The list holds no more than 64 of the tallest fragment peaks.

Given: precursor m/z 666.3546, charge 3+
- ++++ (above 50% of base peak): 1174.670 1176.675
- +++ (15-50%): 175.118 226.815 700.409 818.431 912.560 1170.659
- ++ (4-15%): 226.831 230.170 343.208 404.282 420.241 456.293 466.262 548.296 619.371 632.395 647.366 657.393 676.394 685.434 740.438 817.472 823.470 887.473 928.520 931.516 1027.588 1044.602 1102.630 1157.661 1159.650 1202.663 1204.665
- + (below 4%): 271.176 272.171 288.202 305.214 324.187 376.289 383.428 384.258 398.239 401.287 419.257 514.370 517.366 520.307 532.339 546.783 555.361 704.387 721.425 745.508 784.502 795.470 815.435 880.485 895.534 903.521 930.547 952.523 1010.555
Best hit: [+304.2071]-NISGFGTEM[+15.9949]GGAVIAPR
Match probability: 90%
PTMs: a TMTpro tag on the N-terminus and oxidation on M9
Formula: C80[13C]7H142N22[15N]2O27S
Error: +2.4 ppm
Cleavages seen: 13 of 16
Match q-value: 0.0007
Protein match: Cys/Met metabolism lyase (PLP-dependent) (Bd1386, Q6MN74)
Taxon: Bdellovibrio bacteriovorus
Ions assigned: 175.12 = y1; 272.17 = y2; 343.21 = y3; 456.29 = y4; 555.36 = y5; 740.44 = y8; 887.47 = y9; 419.26 = b1; 532.34 = b2; 619.37 = b3; 676.39 = b4; 823.47 = b5; 880.49 = b6; 952.52 = y10-CH4SO; 795.47 = a5; 305.21 = whole tag
Probable second peptide in the scan: [+304.2071]-DQVGNILIR, charge 2, m/z 666.40; its peaks: 288.20 = y2; 401.29 = y3; 514.37 = y4; 548.30 = b2; 647.37 = b3; 685.43 = y6; 704.39 = b4; 784.50 = y7; 818.43 = b5; 912.56 = y8; 931.52 = b6; 1044.60 = b7

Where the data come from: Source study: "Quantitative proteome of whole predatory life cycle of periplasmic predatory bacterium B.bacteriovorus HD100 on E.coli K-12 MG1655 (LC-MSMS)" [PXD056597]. Sample species: Bdellovibrio bacteriovorus HD100. Sample conditions: strain: HD100 and K-12 MG1655; material: cell pellet; genotype: wild type; medium: Ca/HEPES buffer. Digested with trypsin. Which instrument? Orbitrap Fusion Lumos.